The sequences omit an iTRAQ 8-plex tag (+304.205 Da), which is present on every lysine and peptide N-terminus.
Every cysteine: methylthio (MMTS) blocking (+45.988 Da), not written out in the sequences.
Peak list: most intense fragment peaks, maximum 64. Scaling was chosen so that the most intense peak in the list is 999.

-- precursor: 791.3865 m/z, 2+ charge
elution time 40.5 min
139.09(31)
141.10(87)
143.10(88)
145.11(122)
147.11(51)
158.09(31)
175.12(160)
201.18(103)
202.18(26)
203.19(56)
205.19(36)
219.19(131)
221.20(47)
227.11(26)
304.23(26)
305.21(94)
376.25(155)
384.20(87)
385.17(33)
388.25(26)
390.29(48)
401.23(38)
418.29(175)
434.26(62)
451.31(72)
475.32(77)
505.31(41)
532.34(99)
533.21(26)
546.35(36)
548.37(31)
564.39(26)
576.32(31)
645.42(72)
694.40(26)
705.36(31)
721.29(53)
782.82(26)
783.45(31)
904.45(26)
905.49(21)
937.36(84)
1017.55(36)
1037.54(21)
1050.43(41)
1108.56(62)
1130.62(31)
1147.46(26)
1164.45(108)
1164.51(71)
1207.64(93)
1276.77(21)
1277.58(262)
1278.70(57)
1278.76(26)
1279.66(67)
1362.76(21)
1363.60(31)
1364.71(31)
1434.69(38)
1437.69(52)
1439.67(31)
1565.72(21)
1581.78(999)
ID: INISEGNCPER, secure
Monoisotopic mass: 1580.7594 Da; Intensity explained: 19%; Bond coverage: 5 of 10; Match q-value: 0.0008; Order taken from the database: S4-E5, G6-E10
Marked peaks: b1+ at 418.29, y1+ at 175.12, y10+ at 1164.45, b2+ at 532.34, whole tag at 305.21, y8+ at 937.36, b3+ at 645.42, y6+ at 721.29, y9+ at 1050.43, y10-NH3+ at 1147.46

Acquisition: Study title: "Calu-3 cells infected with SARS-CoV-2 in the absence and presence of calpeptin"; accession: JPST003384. The origin of the sample is Homo sapiens. Recorded for this sample: strain: Calu-3; material: cells. Digestion: trypsin. MS instrument: TripleTOF 5600.